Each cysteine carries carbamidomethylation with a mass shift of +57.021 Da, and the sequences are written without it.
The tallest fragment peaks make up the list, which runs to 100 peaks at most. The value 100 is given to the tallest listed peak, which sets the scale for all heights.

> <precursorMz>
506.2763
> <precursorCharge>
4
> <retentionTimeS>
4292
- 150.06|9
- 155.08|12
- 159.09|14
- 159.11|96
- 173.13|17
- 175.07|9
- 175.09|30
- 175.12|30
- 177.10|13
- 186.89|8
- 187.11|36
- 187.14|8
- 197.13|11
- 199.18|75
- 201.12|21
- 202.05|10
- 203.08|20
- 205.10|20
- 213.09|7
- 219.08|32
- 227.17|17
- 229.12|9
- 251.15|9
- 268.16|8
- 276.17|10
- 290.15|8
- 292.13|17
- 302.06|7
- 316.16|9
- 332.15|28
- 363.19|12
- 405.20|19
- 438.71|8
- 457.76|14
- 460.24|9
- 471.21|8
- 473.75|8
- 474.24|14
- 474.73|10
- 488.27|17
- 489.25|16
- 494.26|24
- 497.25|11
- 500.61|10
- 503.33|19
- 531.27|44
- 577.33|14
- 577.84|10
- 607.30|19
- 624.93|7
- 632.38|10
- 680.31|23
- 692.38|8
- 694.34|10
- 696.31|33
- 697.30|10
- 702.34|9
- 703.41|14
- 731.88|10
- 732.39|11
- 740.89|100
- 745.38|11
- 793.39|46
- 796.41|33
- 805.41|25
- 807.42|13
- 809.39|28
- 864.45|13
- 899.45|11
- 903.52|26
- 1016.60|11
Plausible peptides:
1) LLSVEPDDHLTVAESLKR | 99%
Modified residues: none; Chemical formula: C88H148N24O30; Intensity explained: 32%; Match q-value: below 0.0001; Protein's organism: Cricetulus griseus; Order taken from the database: S3-V4, P6-D8, S15-K17
Ions assigned: 175.12 y1 | 503.33 y4 | 632.38 y5 | 703.41 y6 | 268.16 y7 3+ | 903.52 y8 | 1016.60 y9 | 577.33 y10 2+ | 740.89 y13 2+ | 494.26 y13 3+ | 805.41 y14 2+ | 227.17 b2 | 731.88 y13-H2O 2+ | 796.41 y14-H2O 2+ | 199.18 a2 | 732.39 y13-H2O 2+ iso1

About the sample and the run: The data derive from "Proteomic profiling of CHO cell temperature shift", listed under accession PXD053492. Species: Cricetulus griseus. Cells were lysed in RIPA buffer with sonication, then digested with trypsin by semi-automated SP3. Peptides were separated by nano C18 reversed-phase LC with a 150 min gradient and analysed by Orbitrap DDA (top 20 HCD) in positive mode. Sample conditions: strain: CHO-K1 (monoclonal antibody producing); material: cells; medium: SFM-II; treatment: 37 °C (no shift). The proteins had been digested by trypsin. Instrument: Orbitrap Eclipse, HCD.